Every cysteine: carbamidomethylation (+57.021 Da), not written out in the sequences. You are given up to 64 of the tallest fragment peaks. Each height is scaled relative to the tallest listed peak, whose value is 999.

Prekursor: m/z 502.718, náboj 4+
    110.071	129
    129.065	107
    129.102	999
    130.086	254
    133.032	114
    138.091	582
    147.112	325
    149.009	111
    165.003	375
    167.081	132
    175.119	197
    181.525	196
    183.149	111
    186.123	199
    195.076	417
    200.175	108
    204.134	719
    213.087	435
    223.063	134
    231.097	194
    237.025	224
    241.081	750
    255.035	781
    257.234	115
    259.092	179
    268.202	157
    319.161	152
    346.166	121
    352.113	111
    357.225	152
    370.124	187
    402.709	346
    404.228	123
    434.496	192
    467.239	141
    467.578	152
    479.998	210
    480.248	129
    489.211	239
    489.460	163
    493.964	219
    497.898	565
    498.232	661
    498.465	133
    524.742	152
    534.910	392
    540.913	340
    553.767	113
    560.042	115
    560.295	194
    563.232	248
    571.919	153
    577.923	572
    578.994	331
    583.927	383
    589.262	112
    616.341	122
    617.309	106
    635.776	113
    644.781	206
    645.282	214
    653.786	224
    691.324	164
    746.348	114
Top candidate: EEEEGKEEDEIKEDDGK, probability 99%
Monoisotopic mass: 2006.8440 Da | Intensity explained: 48% | Backbone bonds with an ion: 12 of 16 | Source protein: High mobility group nucleosome-binding domain-containing protein 5 (HMGN5, P82970) | Species: Homo sapiens | Order not fixed by the main ion series: G5-K6, D9-E10, E13-D14
Fragment annotation:
- y1-18, 129.102
- y1-17, 130.086
- y1, 147.112
- y2-18, 186.123
- y2, 204.134
- a2, 231.097
- b2-18, 241.081
- b2, 259.092
- y3, 319.161
- y6^2, 346.166
- b3-18, 370.124
- y7^2, 402.709
- y13^3, 497.898
- y13^3 M+1, 498.232
- parent-17^4, 498.465
- y9^2, 524.742
- y14^3, 540.913
- y5, 563.232
- y15^3, 583.927
- y10^2, 589.262
- y11-18^2, 644.781
- y11-18^2 M+1, 645.282
- y11^2, 653.786
- y6, 691.324
- y13^2, 746.348

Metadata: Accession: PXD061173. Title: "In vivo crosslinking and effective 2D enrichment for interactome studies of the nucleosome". The analysed material came from Homo sapiens. The study improves an in vivo crosslinking mass spectrometry workflow using the azide-tagged crosslinker DSBSO, combining affinity enrichment on DBCO magnetic beads with size exclusion chromatography to map protein-protein interactions. Whole K562 cells or their nuclear extracts were crosslinked in replicates, and several SEC fractions per sample were analysed by LC-MS. Conditions of this sample: strain: K562; material: whole cells; treatment: in vivo crosslinking with DSBSO; dose: 2 mM DSBSO; extract: DBCO bead affinity enrichment of crosslinked peptides, size exclusion fractionation; fraction: SEC fraction 9. The digestion used trypsin. Instrument: Orbitrap Eclipse; fragmentation: HCD.